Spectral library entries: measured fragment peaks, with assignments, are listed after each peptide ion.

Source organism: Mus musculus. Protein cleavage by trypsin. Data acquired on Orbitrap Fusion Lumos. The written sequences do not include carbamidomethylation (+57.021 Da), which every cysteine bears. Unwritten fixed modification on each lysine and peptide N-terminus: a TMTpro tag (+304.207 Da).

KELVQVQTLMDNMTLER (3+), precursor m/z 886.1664
110.072  19% | 120.081  8% | 136.077  5% | 158.093  5% (y1-NH3+) | 175.120  69% (y1+)
213.088  6% | 230.171  20% | 305.216  9% (tag ion) | 371.158  8% | 388.289  5%
433.785  20% (b2++) | 451.322  12% | 456.248  11% | 476.330  8% | 484.242  13%
490.328  25% (b3++) | 525.864  8% | 539.861  25% (b4++) | 548.377  5% | 581.391  4%
582.400  6% | 589.893  9% | 603.891  43% (b5++) | 630.359  5% | 653.425  14% (b6++)
674.386  100% | 706.373  7% | 710.436  5% | 711.455  6% | 717.456  11% (b7++)
746.344  5% | 758.978  6% (b8-H2O++) | 759.473  6% (b8-NH3++) | 763.380  47% (y6+) | 768.479  5%
789.462  6% | 819.466  5% | 823.518  5% | 824.537  6% | 842.439  6%
866.556  5% (b2+) | 868.462  9% | 869.444  13% | 878.404  10% (y7+) | 922.600  6%
923.597  8% | 979.642  5% (b3+) | 1009.447  16% (y8+) | 1050.674  6% | 1051.670  8%
1052.652  6% | 1122.526  11% (y9+) | 1123.516  7% | 1150.726  5% | 1223.581  17% (y10+)
1243.177  5% | 1251.188  8% | 1251.685  14% | 1334.624  8% (y11-NH3+) | 1335.601  6%
1351.642  14% (y11+) | 1450.707  9% (y12+) | 1452.711  4% | 1578.754  6% (y13+)
Chance of being right: 0.99